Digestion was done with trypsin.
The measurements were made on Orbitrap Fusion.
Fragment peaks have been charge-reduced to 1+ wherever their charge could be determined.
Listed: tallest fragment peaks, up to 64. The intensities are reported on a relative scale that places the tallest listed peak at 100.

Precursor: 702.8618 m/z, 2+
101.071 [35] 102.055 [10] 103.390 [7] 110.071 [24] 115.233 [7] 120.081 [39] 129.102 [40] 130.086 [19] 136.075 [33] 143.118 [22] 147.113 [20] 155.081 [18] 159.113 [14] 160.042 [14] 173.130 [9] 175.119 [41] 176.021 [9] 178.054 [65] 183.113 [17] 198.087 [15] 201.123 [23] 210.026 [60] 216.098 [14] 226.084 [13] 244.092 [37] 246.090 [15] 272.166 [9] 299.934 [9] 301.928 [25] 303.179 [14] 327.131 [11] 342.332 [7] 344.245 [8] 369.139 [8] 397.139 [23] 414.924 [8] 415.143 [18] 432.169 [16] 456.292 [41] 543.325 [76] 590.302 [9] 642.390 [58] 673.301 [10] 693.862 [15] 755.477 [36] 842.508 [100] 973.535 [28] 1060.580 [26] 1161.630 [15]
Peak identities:
a1 101.071
internal-SL-28 173.130
y1 175.119
internal-SL-18 183.113
internal-SL 201.123
a2 216.098
b2-18 226.084
b2 244.092
b3-18 327.131
b4-17 415.143
b4 432.169
y4 456.292
y5 543.325
y6 642.390
y7 755.477
y8 842.508
y10 1060.580
y11 1161.630
First choice: QDTSMSLVSPALR
Assignment confidence: 0.99
Mods: none; Calculated monoisotopic mass: 1403.7079 Da; Mass error: +0.8 ppm; Intensity explained: 49%; Bond coverage: 9 of 12; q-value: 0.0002; Organism: Homo sapiens; Neutral mass: 1403.709 Da; Order not fixed by the main ion series: Q1-D2, P10-L12